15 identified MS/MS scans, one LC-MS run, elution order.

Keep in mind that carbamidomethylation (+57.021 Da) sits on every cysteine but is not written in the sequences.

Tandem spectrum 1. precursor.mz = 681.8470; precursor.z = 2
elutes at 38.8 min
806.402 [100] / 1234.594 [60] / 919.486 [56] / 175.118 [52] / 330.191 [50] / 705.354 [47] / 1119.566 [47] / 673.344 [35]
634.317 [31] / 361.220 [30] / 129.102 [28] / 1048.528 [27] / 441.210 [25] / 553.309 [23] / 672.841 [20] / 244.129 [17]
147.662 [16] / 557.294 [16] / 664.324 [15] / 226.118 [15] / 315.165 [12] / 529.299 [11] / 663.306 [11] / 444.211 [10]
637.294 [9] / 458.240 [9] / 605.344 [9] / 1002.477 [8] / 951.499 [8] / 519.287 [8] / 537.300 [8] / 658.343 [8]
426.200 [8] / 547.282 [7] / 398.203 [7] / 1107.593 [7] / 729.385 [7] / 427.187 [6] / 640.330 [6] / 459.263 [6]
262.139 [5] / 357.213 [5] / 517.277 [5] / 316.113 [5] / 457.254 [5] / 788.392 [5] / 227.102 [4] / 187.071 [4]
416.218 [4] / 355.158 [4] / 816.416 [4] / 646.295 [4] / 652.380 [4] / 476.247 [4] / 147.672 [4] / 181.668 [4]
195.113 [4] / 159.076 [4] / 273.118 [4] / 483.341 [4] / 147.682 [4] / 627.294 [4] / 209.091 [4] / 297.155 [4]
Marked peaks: {"y1": 175.12, "y3": 361.22, "y4": 476.25, "y5": 547.28, "y6": 634.32, "y7": 705.35, "y8": 806.40, "y9": 919.49, "y10": 1048.53, "y11": 1119.57, "y12": 1234.59, "b2": 244.13, "b3": 315.17, "b4": 444.21, "b5": 557.29, "b6": 658.34, "b7": 729.39, "b8": 816.42, "b10": 1002.48, "y4-H2O": 458.24, "y8-H2O": 788.39, "b2-H2O": 226.12, "b2-NH3": 227.10, "b3-H2O": 297.16, "b4-H2O": 426.20, "b4-NH3": 427.19, "b6-H2O": 640.33, "a4": 416.22, "a5": 529.30, "prec-H2O++": 672.84, "internal AS": 159.08, "internal DA": 187.07, "internal DAE": 316.11}
Suggested sequence: KDAELTASADSVR - near certain, 99%
Elemental formula: C55H95N17O23
Bonds covered: 11 of 12
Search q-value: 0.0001
Protein's organism: Mycobacterium tuberculosis
Residues the ladder does not order: S11-V12

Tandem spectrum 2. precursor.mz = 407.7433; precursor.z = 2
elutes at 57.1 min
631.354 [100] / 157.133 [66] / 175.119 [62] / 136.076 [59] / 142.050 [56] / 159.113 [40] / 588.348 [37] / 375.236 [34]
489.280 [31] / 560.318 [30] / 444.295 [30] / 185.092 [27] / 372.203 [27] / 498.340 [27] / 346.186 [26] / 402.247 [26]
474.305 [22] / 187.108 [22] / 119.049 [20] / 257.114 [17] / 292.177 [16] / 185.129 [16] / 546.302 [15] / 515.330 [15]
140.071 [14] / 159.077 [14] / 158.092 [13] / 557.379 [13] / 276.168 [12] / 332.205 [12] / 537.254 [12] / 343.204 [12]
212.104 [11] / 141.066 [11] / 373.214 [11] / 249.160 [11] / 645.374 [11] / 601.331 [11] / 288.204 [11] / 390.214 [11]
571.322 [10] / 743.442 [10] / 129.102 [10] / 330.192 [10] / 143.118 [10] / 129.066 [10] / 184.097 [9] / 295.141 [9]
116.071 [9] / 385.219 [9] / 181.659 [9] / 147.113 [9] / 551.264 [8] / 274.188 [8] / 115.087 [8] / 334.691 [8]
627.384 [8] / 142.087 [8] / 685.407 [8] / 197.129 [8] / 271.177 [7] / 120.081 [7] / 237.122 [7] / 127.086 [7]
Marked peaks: {"y1": 175.12, "y2": 288.20, "y4": 444.30, "y5": 557.38, "y7": 743.44, "b2": 129.07, "y1-NH3": 158.09, "y2-NH3": 271.18}
Suggested sequence: AGELGVLR - very likely, 90%
Elemental formula: C35H63N11O11
Bonds covered: 6 of 7
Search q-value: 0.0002
Protein's organism: Mycobacterium tuberculosis
Residues the ladder does not order: G5-V6

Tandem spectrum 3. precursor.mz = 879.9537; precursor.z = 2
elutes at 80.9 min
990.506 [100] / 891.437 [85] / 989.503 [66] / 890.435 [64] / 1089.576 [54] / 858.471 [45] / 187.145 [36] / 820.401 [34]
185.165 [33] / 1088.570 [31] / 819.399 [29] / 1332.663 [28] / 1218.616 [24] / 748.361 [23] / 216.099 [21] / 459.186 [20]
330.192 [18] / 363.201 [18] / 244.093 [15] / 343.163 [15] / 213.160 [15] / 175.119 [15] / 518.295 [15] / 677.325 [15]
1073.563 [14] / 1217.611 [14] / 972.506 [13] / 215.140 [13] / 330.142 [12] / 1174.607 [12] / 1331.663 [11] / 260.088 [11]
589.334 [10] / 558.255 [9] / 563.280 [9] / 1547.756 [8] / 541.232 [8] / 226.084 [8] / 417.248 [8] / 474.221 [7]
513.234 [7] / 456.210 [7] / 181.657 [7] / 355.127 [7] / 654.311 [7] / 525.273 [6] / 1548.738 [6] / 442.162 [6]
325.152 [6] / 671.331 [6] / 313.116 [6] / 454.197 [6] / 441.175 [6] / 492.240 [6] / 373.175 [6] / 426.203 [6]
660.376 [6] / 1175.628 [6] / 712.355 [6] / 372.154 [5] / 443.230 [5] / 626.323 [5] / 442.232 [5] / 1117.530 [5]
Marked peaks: {"y1": 175.12, "y3": 363.20, "y4": 492.24, "y5": 563.28, "y6": 677.33, "y7": 748.36, "y8": 819.40, "y9": 890.44, "y10": 989.50, "y11": 1088.57, "y12": 1217.61, "y13": 1331.66, "b2": 213.16, "b6": 671.33, "b5-NH3": 525.27, "b6-NH3": 654.31, "a2": 185.17, "internal NEV-H2O": 325.15, "internal SQN": 330.14, "internal NEV": 343.16, "internal QNE": 372.15, "internal NEVV": 442.23, "internal SQNE": 459.19}
Suggested sequence: LVSQNEVVAAANAESTR - near certain, 99%
Elemental formula: C72H123N23O28
Bonds covered: 13 of 16
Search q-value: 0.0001
Protein's organism: Mycobacterium tuberculosis
Residues the ladder does not order: L1-V2, S3-Q4, S15-T16

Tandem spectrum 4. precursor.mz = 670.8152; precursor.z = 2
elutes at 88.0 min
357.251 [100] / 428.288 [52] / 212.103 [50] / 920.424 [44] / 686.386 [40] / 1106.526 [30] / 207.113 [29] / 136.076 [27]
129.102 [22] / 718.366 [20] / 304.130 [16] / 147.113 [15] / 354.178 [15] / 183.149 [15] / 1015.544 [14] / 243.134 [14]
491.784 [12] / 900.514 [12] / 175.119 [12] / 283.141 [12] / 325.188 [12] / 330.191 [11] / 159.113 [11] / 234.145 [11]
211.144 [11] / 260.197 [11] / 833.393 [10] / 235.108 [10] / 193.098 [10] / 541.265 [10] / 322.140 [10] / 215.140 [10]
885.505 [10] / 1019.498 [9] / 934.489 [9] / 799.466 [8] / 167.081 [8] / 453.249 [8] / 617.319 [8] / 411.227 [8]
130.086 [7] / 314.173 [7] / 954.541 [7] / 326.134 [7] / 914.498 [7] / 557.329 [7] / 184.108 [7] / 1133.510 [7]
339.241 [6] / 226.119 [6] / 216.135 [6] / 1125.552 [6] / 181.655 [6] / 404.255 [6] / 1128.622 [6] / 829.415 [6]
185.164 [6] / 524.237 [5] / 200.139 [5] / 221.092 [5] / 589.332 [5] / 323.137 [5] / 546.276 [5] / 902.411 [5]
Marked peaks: {"y1": 175.12, "y4": 546.28, "y5": 617.32, "y6": 718.37, "y7": 833.39, "y8": 920.42, "y9": 1019.50, "y10": 1106.53, "b2": 235.11, "b3": 322.14, "y8-H2O": 902.41, "b3-H2O": 304.13, "a2": 207.11, "imm. Y": 136.08}
Suggested sequence: AYSVSDTANAWR - near certain, 99%
Elemental formula: C58H85N17O20
Bonds covered: 8 of 11
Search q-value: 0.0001
Protein's organism: Mycobacterium tuberculosis
Residues the ladder does not order: A1-Y2, N9-W11
Probable second peptide in the scan: PNLTDLPGQAVSK (2+), giving y1 147.11, b2 212.10, y2 234.15, b3 325.19, y4 404.26, b5 541.27, y6 589.33, y7 686.39, y8 799.47, y9 914.50, y10 1015.54, y11 1128.62

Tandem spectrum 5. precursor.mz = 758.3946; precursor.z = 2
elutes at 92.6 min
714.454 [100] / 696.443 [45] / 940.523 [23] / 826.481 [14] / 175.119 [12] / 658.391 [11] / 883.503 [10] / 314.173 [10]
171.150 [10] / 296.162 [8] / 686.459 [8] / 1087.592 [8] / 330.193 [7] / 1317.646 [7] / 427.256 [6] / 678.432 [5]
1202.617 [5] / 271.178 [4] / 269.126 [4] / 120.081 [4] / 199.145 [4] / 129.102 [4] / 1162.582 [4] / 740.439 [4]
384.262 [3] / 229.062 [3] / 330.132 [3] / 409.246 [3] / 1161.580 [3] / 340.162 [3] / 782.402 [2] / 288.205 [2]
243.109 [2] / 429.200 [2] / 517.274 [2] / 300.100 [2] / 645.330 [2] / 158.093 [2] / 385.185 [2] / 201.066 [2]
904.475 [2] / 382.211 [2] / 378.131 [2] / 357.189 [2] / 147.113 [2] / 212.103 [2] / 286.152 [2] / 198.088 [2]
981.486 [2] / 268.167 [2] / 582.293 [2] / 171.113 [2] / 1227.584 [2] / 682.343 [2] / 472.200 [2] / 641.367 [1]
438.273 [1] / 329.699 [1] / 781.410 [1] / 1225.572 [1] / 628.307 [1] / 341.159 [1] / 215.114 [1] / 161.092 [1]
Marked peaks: {"y1": 175.12, "y2": 288.21, "y6": 658.39, "y8": 826.48, "y9": 883.50, "y10": 940.52, "y11": 1087.59, "y12": 1202.62, "y13": 1317.65, "b2": 199.15, "b3": 314.17, "b4": 429.20, "y1-NH3": 158.09, "y2-NH3": 271.18, "y6-NH3": 641.37, "b3-H2O": 296.16, "a2": 171.15, "internal GGP": 212.10, "internal VDD": 330.13, "internal DDF": 378.13, "imm. F": 120.08}
Suggested sequence: VVDDFGGPAPTATIR - near certain, 99%
Elemental formula: C67H106N18O22
Bonds covered: 9 of 14
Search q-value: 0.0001
Protein's organism: Mycobacterium tuberculosis
Residues the ladder does not order: P8-A9, P10-T13
Probable second peptide in the scan: AGGGAALGGGGMGMPM(ox)GAAHQGQGGAK (3+), giving y1 147.11, b4 243.11, b6 385.19, y6 517.27, y7 645.33, y11 981.49, y13 1225.57

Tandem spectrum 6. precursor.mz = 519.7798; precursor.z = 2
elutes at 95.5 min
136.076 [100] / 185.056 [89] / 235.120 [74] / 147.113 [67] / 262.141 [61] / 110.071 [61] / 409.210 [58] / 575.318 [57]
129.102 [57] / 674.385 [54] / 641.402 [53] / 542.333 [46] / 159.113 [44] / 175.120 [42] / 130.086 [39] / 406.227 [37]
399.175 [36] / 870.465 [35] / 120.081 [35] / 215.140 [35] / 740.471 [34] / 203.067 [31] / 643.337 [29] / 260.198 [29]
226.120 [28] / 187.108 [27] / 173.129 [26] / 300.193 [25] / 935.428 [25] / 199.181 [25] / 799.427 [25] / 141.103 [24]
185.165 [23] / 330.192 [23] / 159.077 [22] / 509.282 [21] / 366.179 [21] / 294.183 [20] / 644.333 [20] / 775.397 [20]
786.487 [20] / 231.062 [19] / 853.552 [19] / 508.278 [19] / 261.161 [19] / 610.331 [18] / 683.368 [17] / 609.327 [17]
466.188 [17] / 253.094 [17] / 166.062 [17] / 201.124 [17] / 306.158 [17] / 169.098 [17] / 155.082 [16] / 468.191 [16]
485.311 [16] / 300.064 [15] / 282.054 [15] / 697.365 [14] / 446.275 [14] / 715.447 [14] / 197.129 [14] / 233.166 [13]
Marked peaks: {"y1": 175.12, "y5": 643.34, "y7": 799.43, "y8": 870.47, "b2": 169.10, "a2": 141.10, "imm. H": 110.07}
Suggested sequence: APAGVMISHR - very likely, 90%
Elemental formula: C44H75N15O12S
Bonds covered: 4 of 9
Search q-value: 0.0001
Protein's organism: Mycobacterium tuberculosis
Residues the ladder does not order: A1-P2, G4-V5, M6-H9
Probable second peptide in the scan: SVIVVGPQLK (2+), giving y1 147.11, b2 187.11, y2 260.20, b3 300.19, y4 485.31, y5 542.33, y6 641.40, y7 740.47, y8 853.55

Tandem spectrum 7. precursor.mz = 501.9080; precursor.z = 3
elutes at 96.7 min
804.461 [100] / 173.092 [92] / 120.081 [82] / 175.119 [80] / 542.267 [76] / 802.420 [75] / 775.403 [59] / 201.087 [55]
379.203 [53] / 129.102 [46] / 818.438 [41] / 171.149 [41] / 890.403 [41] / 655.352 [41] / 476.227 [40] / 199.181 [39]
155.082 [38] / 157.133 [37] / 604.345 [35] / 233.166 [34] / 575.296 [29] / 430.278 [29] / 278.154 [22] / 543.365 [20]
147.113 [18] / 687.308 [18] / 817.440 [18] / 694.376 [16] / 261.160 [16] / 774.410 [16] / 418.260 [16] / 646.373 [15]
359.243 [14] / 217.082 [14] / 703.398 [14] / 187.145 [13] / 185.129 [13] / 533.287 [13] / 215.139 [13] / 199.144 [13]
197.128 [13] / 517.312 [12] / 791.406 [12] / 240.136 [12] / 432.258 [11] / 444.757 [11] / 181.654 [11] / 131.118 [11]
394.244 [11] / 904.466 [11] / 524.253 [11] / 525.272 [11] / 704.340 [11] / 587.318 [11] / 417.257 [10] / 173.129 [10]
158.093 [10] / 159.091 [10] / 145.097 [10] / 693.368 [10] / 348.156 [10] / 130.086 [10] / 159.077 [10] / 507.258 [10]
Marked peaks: {"y1": 175.12, "y3": 476.23, "y4": 575.30, "y5": 704.34, "y7": 890.40, "y1-NH3": 158.09, "y5-NH3": 687.31, "imm. W": 159.09}
Suggested sequence: LQDEKDAEVWDR - very likely, 90%
Elemental formula: C64H98N18O24
Bonds covered: 5 of 11
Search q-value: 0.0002
Protein's organism: Mycobacterium tuberculosis
Residues the ladder does not order: L1-K5, D6-A7, W10-D11
Probable second peptide in the scan: AEFIYTMK (2+), giving y1 147.11, b2 201.09, y2 278.15, b3 348.16, y3 379.20, y4 542.27, y5 655.35, y6 802.42

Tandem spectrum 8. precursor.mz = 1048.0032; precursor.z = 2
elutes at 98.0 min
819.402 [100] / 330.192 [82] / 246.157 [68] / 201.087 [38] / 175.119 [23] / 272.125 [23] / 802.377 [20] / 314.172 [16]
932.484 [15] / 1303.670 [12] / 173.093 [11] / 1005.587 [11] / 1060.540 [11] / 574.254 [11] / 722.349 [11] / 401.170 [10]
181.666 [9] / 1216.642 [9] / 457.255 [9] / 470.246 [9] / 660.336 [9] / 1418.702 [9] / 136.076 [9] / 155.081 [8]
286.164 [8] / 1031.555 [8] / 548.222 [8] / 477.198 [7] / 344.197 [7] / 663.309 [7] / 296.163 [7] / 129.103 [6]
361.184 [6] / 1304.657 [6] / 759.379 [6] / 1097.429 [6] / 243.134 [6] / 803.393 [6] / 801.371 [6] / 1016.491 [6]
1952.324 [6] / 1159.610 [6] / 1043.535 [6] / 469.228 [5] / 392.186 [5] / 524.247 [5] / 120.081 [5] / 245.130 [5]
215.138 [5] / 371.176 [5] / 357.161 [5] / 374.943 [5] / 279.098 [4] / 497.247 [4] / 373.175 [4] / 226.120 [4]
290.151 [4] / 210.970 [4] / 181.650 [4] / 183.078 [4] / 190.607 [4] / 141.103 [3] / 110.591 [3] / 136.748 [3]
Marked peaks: {"y1": 175.12, "y2": 246.16, "y3": 361.18, "y4": 524.25, "y6": 722.35, "y7": 819.40, "y8": 932.48, "y9": 1060.54, "y10": 1159.61, "y11": 1216.64, "y12": 1303.67, "y13": 1418.70, "b2": 201.09, "b3": 272.13, "b4": 401.17, "y7-NH3": 802.38, "b2-H2O": 183.08, "a2": 173.09, "a4": 373.18, "internal EL-CO": 215.14, "internal EL": 243.13, "internal YD": 279.10, "internal PPT": 296.16, "internal AEL": 314.17, "internal PTYD": 477.20, "internal PPTYD": 574.25, "imm. Y": 136.08}
Suggested sequence: AEAELYDSGVQLPPTYDAR - near certain, 99%
Elemental formula: C92H139N23O33
Bonds covered: 15 of 18
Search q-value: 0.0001
Protein's organism: Mycobacterium tuberculosis
Residues the ladder does not order: A1-E2, L5-Y6, P14-T15

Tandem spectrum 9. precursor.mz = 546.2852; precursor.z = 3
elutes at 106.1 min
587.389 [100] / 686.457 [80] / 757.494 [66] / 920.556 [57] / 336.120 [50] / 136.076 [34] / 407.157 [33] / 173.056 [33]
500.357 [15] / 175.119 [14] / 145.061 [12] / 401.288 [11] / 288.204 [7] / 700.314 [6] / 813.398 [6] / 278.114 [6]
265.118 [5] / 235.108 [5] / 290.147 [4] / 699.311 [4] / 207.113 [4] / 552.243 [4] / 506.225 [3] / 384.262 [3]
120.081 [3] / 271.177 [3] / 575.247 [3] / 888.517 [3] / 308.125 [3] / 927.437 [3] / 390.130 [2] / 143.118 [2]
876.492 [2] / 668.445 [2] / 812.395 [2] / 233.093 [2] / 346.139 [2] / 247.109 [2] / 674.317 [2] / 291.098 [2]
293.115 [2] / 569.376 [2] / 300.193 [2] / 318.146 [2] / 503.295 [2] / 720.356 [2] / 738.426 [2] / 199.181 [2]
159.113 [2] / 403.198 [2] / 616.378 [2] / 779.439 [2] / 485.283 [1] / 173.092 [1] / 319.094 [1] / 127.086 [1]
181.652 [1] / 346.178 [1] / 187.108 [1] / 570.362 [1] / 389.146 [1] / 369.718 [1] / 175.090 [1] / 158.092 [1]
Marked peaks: {"y1": 175.12, "y2": 288.20, "y4": 503.30, "y5": 616.38, "y6": 779.44, "y7": 876.49, "y1-NH3": 158.09, "y2-NH3": 271.18, "y4-H2O": 485.28, "a2": 173.09, "imm. Y": 136.08}
Suggested sequence: AEGITMSAPYLSQLR - very likely, 90%
Elemental formula: C71H117N19O23S
Bonds covered: 6 of 14
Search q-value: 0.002
Protein's organism: Mycobacterium tuberculosis
Residues the ladder does not order: A1-A8, S12-Q13

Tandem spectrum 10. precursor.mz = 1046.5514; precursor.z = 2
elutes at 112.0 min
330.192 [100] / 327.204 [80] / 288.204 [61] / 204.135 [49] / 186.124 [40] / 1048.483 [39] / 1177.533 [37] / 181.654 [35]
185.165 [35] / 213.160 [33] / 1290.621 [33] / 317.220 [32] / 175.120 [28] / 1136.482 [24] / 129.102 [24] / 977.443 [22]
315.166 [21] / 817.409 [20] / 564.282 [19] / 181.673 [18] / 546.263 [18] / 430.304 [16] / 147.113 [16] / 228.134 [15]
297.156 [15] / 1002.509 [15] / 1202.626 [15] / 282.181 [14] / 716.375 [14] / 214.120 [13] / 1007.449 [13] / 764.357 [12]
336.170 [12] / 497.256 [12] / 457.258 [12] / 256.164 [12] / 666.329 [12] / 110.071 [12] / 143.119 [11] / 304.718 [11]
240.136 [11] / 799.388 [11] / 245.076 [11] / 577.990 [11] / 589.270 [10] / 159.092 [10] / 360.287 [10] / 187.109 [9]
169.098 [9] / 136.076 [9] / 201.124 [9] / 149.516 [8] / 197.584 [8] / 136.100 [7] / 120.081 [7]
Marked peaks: {"y1": 147.11, "y2": 204.14, "y3": 317.22, "y4": 430.30, "y9": 1002.51, "y11": 1202.63, "b2": 213.16, "b3": 327.20, "y1-H2O": 129.10, "y2-H2O": 186.12, "y2-NH3": 187.11, "a2": 185.17, "internal NVT-H2O": 297.16, "internal NVT": 315.17, "internal PEHTV": 564.28, "imm. H": 110.07}
Suggested sequence: VLNVTPEHTVAEQDELLGK - very likely, 90%
Elemental formula: C91H150N24O32
Bonds covered: 8 of 18
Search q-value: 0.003
Protein's organism: Mycobacterium tuberculosis
Residues the ladder does not order: V1-L2, V4-H8, T9-V10, A11-E15

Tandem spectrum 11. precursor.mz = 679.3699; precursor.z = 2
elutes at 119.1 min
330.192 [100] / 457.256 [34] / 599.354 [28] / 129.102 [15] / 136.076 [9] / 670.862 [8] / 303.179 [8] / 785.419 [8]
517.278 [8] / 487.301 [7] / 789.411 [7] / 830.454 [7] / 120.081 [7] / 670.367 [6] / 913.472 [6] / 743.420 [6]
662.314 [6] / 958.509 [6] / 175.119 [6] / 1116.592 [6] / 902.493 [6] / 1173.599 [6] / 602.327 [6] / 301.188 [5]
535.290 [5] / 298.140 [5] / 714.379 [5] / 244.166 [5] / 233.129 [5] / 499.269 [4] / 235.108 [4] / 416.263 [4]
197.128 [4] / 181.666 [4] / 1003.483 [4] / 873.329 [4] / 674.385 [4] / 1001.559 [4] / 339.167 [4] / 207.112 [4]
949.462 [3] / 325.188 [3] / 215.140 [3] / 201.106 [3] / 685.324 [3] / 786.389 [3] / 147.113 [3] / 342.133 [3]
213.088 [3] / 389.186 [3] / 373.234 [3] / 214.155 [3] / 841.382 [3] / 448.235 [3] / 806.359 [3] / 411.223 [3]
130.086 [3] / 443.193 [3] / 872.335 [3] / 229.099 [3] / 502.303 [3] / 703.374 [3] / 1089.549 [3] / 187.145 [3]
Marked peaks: {"y1": 147.11, "y5": 674.39, "y6": 789.41, "y7": 902.49, "y8": 1001.56, "y9": 1116.59, "y1-H2O": 129.10, "y1-NH3": 130.09, "b3-H2O": 339.17, "a2": 214.16, "prec-H2O++": 670.37, "prec-NH3++": 670.86}
Suggested sequence: QLDVIDELREK - very likely, 90%
Elemental formula: C58H100N16O21
Bonds covered: 6 of 10
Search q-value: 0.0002
Protein's organism: Mycobacterium tuberculosis
Residues the ladder does not order: Q1-L2, E7-E10
Probable second peptide in the scan: LTFGFPAEPYQADPEVVR (3+), giving y1 175.12, b2 215.14, y5 599.35, y6 714.38, y7 785.42, y8 913.47

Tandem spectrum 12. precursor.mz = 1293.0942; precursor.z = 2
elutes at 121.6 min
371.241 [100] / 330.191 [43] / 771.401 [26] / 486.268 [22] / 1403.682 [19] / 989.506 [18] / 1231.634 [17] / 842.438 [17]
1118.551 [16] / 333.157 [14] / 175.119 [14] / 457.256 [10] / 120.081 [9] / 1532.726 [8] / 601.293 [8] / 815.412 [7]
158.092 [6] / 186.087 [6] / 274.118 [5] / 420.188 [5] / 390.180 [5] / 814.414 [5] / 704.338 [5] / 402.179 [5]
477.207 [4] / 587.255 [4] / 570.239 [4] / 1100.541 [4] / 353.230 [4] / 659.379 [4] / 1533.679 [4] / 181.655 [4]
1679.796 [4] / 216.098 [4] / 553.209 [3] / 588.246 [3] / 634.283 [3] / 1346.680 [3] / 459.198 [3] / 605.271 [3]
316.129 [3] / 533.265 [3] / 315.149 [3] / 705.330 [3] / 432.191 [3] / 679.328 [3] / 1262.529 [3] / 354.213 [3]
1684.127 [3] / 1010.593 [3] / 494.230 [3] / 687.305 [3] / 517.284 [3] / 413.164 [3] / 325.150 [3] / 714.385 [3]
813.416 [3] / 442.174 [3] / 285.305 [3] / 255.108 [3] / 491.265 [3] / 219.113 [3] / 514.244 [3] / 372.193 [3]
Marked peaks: {"y1": 175.12, "y3": 371.24, "y4": 486.27, "y5": 601.29, "y6": 714.39, "y7": 771.40, "y8": 842.44, "y9": 989.51, "y10": 1118.55, "y11": 1231.63, "y13": 1403.68, "y14": 1532.73, "y15": 1679.80, "b2": 186.09, "b3": 333.16, "b4": 390.18, "b5": 477.21, "b6": 605.27, "b7": 704.34, "y3-H2O": 353.23, "y3-NH3": 354.21, "y10-H2O": 1100.54, "b3-H2O": 315.15, "b3-NH3": 316.13, "b5-H2O": 459.20, "b6-H2O": 587.26, "b6-NH3": 588.25, "b7-NH3": 687.31, "a2": 158.09, "internal SQ": 216.10, "internal AF": 219.11, "internal FGSQ": 420.19, "imm. F": 120.08}
Suggested sequence: NAFGSQVDSFEGDIEFAGLDDPVR - near certain, 99%
Elemental formula: C113H165N29O41
Bonds covered: 19 of 23
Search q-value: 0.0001
Protein's organism: Mycobacterium tuberculosis
Residues the ladder does not order: N1-A2, D8-S9, G12-D13, P22-V23

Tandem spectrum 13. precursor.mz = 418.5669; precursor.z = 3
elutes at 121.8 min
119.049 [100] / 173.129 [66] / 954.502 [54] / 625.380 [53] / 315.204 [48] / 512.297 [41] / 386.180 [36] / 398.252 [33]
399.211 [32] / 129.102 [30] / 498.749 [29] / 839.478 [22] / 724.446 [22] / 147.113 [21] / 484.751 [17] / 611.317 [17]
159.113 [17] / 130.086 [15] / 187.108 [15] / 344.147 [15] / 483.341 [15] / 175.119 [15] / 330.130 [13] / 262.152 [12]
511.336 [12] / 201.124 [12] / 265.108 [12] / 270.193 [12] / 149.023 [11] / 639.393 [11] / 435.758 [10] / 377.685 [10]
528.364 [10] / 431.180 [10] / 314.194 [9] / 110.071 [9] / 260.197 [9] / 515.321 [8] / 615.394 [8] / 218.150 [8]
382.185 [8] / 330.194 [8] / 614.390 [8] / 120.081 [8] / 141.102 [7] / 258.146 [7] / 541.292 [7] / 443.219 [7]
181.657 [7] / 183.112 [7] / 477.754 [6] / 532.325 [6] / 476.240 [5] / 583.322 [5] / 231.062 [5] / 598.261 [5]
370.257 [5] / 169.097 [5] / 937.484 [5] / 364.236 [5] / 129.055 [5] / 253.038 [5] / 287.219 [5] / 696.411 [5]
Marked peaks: {"y1": 175.12, "y2": 262.15, "y3": 399.21, "y4": 512.30, "y5": 625.38, "y6": 724.45, "y7": 839.48, "y8": 954.50, "y8++": 477.75, "b2": 187.11, "y3-NH3": 382.19, "y8-NH3": 937.48, "b2-H2O": 169.10, "a2": 159.11, "internal DDV": 330.13, "internal IDD": 344.15, "internal LIH": 364.24, "internal SIDD": 431.18, "imm. H": 110.07}
Suggested sequence: VSIDDVLIHSR - near certain, 99%
Elemental formula: C54H92N16O18
Bonds covered: 9 of 10
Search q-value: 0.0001
Protein's organism: Mycobacterium tuberculosis
Residues the ladder does not order: V1-S2
Probable second peptide in the scan: RLQLQVSLPAK (3+), giving y1 147.11, y2 218.15, b2 270.19, y3 315.20, b3 398.25, b4 511.34, y5 515.32, y6 614.39, b5 639.39

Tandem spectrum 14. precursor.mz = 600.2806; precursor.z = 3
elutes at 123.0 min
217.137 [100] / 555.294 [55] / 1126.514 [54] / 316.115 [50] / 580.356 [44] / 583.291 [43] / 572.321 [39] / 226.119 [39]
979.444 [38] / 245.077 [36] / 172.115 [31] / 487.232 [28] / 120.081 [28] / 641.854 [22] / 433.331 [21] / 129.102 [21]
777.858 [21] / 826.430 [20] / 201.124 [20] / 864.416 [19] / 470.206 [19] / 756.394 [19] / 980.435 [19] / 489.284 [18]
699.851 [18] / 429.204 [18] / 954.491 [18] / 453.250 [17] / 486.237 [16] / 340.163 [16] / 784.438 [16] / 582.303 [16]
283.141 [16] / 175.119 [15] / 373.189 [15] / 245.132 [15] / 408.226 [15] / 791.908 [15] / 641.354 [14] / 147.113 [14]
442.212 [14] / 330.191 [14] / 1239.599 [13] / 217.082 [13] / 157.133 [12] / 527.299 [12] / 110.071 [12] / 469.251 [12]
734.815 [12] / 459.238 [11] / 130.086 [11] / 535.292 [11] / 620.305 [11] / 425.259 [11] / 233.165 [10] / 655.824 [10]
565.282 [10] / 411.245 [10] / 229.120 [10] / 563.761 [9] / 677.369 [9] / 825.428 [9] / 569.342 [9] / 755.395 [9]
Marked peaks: {"y1": 147.11, "y4": 535.29, "y7": 864.42, "y8": 979.44, "y9": 1126.51, "y9++": 563.76, "y10": 1239.60, "y10++": 620.31, "y11++": 655.82, "y13++": 777.86, "b2": 245.13, "y1-H2O": 129.10, "y1-NH3": 130.09, "a2": 217.14, "internal DEA": 316.12, "internal IDEA": 429.20, "imm. F": 120.08}
Suggested sequence: MIDEALFDAEEKMEK - near certain, 99%
Elemental formula: C77H123N17O28S2
Bonds covered: 8 of 14
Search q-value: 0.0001
Protein's organism: Mycobacterium tuberculosis
Residues the ladder does not order: M1-I2, D3-E4, A9-E11, K12-E14

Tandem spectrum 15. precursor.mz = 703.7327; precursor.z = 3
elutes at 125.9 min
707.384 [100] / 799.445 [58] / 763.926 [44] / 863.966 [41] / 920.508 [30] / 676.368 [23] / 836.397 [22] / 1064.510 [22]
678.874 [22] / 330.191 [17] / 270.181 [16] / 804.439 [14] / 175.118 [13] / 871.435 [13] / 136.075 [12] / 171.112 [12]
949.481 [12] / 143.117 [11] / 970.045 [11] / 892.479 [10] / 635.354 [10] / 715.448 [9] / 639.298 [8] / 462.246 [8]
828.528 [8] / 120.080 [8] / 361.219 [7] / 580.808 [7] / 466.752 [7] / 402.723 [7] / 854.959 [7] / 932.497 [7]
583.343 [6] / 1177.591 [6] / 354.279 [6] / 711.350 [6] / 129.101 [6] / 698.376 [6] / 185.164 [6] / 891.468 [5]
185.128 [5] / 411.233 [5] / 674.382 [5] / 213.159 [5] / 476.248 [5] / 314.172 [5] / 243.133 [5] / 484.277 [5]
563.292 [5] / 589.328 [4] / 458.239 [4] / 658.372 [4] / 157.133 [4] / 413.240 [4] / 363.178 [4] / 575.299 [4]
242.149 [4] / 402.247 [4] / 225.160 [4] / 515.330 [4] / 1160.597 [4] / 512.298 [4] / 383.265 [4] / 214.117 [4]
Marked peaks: {"y1": 175.12, "y13++": 635.35, "y14++": 678.87, "y15++": 707.38, "y16++": 763.93, "y17++": 799.45, "y18++": 863.97, "y19++": 920.51, "y20++": 970.05, "b2": 171.11, "b3": 270.18, "b4": 383.27, "b6": 583.34, "y15-H2O++": 698.38, "y18-H2O++": 854.96, "a2": 143.12, "internal AL-CO": 157.13, "internal AL": 185.13, "internal VL-CO": 185.16, "internal VL": 213.16, "internal ALG": 242.15, "internal LE": 243.13, "internal LEA": 314.17, "internal VLEA": 413.24}
Suggested sequence: AVVLEALGSGNAGAAVIEGVRR - very likely, 90%
Elemental formula: C90H157N29O29
Bonds covered: 9 of 21
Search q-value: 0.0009
Protein's organism: Mycobacterium tuberculosis
Residues the ladder does not order: A1-V2, G10-R21

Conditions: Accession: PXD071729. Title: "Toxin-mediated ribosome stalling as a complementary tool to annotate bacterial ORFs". The material is from Mycobacterium tuberculosis H37Rv. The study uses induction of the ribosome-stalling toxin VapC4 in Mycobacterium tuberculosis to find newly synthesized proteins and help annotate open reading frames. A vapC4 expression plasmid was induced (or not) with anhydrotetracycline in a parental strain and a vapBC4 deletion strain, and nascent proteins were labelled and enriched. The peptides come from proteins digested with trypsin. The instrument in this experiment was Orbitrap Eclipse.